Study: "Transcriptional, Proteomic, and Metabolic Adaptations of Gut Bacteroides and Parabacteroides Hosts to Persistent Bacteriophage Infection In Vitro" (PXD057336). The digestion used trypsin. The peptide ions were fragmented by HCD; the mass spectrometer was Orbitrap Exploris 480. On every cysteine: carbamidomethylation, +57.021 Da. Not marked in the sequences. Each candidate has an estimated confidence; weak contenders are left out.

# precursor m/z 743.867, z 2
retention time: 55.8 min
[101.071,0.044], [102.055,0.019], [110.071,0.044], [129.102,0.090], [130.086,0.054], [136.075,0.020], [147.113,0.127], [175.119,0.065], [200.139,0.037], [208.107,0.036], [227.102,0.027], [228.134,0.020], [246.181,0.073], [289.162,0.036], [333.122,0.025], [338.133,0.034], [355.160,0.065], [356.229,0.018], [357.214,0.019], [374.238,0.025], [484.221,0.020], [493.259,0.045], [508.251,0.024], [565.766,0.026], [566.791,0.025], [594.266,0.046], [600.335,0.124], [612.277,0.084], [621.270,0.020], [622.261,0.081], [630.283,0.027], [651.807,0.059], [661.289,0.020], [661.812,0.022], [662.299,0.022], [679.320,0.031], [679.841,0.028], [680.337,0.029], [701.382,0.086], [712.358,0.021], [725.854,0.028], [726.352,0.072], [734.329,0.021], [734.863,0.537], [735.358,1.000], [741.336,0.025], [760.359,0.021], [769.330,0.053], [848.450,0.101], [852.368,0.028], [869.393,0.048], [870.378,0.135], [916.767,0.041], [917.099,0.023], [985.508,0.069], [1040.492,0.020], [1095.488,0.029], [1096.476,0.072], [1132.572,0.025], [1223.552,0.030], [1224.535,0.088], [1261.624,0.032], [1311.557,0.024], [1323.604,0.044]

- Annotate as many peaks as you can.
  147.113	y1
246.181	y2
374.238	y3
600.335	y5
701.382	y6
848.450	y7
985.508	y8
493.259	y8²⁺
1132.572	y9
566.791	y9²⁺
1261.624	y10
679.841	y11²⁺
355.160	b3
129.102	y1-H2O
130.086	y1-NH3
356.229	y3-H2O
357.214	y3-NH3
208.107	b2-H2O
338.133	b3-NH3
484.221	b4-H2O
622.261	b5-NH3
769.330	b6-NH3
869.393	b7-H2O
870.378	b7-NH3
1095.488	b9-H2O
1096.476	b9-NH3
1223.552	b10-H2O
1224.535	b10-NH3
612.277	b10-H2O²⁺
1323.604	b11-NH3
661.812	b11-H2O²⁺
662.299	b11-NH3²⁺
101.071	a1
734.863	prec-H2O²⁺
735.358	prec-NH3²⁺
200.139	internal QV-CO
227.102	internal PE
228.134	internal QV
102.055	imm. E
110.071	imm. H
680.337	y11²⁺ isotope

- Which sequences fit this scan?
  QPEFHFTPEQVK [secure, 99%]

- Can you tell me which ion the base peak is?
  Ion: prec-NH3²⁺. m/z: 735.358. Corresponds to the whole peptide after loss of ammonia.